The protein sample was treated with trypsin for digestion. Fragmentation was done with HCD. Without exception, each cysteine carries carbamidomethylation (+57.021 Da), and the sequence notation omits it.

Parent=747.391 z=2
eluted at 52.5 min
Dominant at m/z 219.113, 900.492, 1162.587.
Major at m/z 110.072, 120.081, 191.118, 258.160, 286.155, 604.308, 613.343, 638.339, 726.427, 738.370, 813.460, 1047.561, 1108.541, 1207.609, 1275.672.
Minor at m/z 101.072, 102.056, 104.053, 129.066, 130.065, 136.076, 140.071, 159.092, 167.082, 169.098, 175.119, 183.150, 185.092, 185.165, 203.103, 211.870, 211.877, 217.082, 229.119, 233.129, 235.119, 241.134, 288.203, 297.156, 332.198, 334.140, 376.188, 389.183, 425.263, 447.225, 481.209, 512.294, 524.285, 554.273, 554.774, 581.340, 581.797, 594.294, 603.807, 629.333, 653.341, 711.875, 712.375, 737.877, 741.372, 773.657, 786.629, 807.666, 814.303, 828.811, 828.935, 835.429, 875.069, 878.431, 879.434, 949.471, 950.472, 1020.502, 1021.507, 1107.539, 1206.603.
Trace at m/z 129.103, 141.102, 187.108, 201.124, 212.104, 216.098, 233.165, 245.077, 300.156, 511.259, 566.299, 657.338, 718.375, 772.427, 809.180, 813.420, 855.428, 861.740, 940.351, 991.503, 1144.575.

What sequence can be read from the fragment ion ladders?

The 2+ precursor ion, m/z 747.391, has neutral mass 1492.767 Da.

y-ion ladder, read starting at the C-terminus, from H2O plus a proton (19.018):
y1 175.119: +156.101 = R
y2 288.203: +113.084 = L/I
y3 425.263: +137.060 = H
y4 512.294: +87.031 = S
y5 613.343: +101.049 = T
y6 726.427: +113.084 = L/I
y7 813.460: +87.033 = S
y8 900.492: +87.032 = S
y9 1047.561: +147.069 = F
y10 1162.587: +115.026 = D
y11 1275.672: +113.085 = L/I
What remains between the final y ion and the whole peptide (MH+)? 218.10 = maybe A + F; order not shown

The b ions, taken from the N-terminus, build up from a proton (1.007):
b2 219.113: +218.106 = maybe A + F; order not shown
b3 332.198: +113.085 = L/I
b4 447.225: +115.027 = D
b5 594.294: +147.069 = F

Putting the steps together: (218.106 Da)LDFSSLTSHLR. This is not a full sequence. Leu and Ile weigh the same, so both are written L.

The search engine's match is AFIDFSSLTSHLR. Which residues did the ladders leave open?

The gap of 218.106 is AF, calculated 218.106.
Calculated mass 1492.767 Da; observed 1492.767 Da.

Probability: 0.99
Identified fragments: 175.119: y1, 288.203: y2, 425.263: y3, 512.294: y4, 613.343: y5, 726.427: y6, 813.460: y7, 900.492: y8, 1047.561: y9, 524.285: y9²⁺, 1162.587: y10, 581.797: y10²⁺, 1275.672: y11, 638.339: y11²⁺, 711.875: y12²⁺, 219.113: b2, 332.198: b3, 447.225: b4, 594.294: b5, 1144.575: y10-H2O, 629.333: y11-H2O²⁺, 191.118: a2, 566.299: a5, 201.124: int(SL), 229.119: int(ID), 376.188: int(FID), 110.072: imm H, 120.081: imm F, 712.375: y12²⁺ 13C